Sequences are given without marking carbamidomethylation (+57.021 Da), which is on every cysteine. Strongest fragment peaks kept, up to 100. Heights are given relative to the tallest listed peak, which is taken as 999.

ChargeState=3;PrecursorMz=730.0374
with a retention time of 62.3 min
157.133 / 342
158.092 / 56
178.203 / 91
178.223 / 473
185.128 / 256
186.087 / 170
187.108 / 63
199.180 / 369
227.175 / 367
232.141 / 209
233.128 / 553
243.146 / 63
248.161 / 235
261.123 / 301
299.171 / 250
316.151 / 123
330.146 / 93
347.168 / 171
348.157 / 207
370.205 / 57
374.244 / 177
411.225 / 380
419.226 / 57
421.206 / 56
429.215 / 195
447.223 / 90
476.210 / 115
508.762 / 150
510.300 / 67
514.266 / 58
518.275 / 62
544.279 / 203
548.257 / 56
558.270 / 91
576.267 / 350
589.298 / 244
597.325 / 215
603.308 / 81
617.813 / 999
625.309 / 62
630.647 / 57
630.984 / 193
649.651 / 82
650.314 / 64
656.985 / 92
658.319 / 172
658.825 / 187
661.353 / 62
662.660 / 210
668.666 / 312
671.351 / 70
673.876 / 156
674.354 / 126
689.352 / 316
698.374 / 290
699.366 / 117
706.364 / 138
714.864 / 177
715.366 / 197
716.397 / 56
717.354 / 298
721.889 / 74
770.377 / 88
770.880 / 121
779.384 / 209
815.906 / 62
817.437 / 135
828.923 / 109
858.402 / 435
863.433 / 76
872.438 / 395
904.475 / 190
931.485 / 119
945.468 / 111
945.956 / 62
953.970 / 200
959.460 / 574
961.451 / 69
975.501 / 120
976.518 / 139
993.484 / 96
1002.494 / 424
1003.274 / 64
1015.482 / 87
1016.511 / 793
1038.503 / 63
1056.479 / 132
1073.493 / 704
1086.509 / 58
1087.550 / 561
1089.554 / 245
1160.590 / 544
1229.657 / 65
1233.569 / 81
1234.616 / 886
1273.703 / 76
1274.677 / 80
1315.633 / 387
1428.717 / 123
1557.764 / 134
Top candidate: IAPYSVEIK(+114.04)NTCTSVYTK
P(correct): 99%
Mods: a diglycine remnant of ubiquitin on K9; Elemental formula: C96H154N24O32S; Matched intensity: 42%; Precursor neutral mass: 2187.090 Da
Assigned peaks: 157.133 a(2), 185.128 b(2), 248.161 y(2), 299.171 y(5)^2, 316.151 internal-SVE, 330.146 internal-PYS-H2O, 348.157 internal-PYS, 411.225 y(3), 447.223 internal-PYSV, 510.300 y(4), 514.266 b(5)-H2O, 576.267 internal-PYSVE, 597.325 y(5), 658.319 y(10)^2, 658.825 y(10)^2 13C, 668.666 y(16)^3, 689.352 internal-PYSVEI, 698.374 y(6), 714.864 y(11)^2, 715.366 y(11)^2 13C, 770.377 y(12)-H2O^2, 770.880 y(12)-NH3^2, 779.384 y(12)^2, 828.923 y(13)^2, 858.402 y(7), 863.433 y(14)-H2O^2, 872.438 y(14)^2, 953.970 y(15)^2, 959.460 y(8), 993.484 y(16)-H2O^2, 1002.494 y(16)^2, 1056.479 y(9)-NH3, 1073.493 y(9), 1229.657 b(10), 1315.633 y(10), 1428.717 y(11), 1557.764 y(12)

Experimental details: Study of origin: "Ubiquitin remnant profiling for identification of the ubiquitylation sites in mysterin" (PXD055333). The sample derives from Homo sapiens. Experimental condition: strain: HEK293T; material: cells; genotype: mysterin wild type overexpression; extract: K-ε-GG ubiquitin remnant peptide enrichment. Proteins were subjected to digestion with trypsin. Instrument and fragmentation method: Orbitrap Fusion Lumos, HCD.